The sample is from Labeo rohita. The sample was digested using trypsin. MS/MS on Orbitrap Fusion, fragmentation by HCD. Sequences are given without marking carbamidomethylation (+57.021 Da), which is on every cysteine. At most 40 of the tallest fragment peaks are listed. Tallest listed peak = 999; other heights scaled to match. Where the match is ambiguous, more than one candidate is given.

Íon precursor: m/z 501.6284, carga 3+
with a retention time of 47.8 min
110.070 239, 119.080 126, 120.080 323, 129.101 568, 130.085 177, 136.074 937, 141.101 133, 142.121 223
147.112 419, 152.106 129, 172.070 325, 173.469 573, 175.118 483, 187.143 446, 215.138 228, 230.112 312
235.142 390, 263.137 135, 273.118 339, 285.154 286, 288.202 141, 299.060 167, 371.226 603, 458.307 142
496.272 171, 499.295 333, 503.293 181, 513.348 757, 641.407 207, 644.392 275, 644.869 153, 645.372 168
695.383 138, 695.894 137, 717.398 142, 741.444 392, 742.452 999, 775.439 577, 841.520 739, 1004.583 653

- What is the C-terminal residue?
  Arginine [R].

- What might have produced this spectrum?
  LTGNLYVTQPLKR - 0.99

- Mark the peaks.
  136.07 Y immonium
172.07 int(GN)
175.12 y1
187.14 a2
215.14 b2
230.11 int(TQ)
235.14 int(YV-CO)
263.14 int(YV)
273.12 int(TGN)
285.15 int(GNL)
513.35 y4
641.41 y5
644.87 y11++
645.37 y11++ 13C
742.45 y6
841.52 y7
1004.58 y8

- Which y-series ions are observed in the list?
  y1, y4, y5, y6, y7, y8 and y11.

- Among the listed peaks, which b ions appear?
  b2.